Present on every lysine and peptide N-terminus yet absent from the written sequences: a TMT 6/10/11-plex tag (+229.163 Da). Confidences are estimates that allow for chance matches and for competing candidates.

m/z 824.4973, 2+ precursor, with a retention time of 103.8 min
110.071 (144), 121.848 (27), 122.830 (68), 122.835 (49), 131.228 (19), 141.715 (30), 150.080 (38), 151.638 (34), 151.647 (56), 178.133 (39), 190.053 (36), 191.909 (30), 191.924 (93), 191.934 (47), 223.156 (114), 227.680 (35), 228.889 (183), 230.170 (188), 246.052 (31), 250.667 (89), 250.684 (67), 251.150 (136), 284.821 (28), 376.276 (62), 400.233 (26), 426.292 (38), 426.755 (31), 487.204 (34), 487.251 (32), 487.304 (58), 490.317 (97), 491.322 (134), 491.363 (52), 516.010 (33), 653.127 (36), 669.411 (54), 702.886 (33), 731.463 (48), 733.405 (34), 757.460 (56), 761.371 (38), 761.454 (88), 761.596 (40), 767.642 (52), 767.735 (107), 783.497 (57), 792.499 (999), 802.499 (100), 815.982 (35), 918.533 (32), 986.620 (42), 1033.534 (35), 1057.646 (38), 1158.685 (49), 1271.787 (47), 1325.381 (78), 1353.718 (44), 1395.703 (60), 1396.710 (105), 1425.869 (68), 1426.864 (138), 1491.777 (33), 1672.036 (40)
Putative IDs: {"M(+15.99)LTAAIALQNK": "90%"}
Chemical formula: C67[13C]8H132N16[15N]2O20S
Backbone bonds with an ion: 8 of 10
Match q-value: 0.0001
Annotated peaks: y1 = 376.28, y2 = 490.32, y4 = 731.46, y5 = 802.50, y7 = 986.62, y8 = 1057.65, y10 = 1271.79, b5 = 733.41, b9 = 1158.69, b2-CH4SO = 426.29, b5-CH4SO = 669.41, precursor-CH4SO++ = 792.50, precursor-NH3++ = 815.98, cleaved tag = 230.17

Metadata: The sample was obtained from Lacticaseibacillus rhamnosus. Proteolysis was carried out with trypsin. Fragmentation was done with HCD.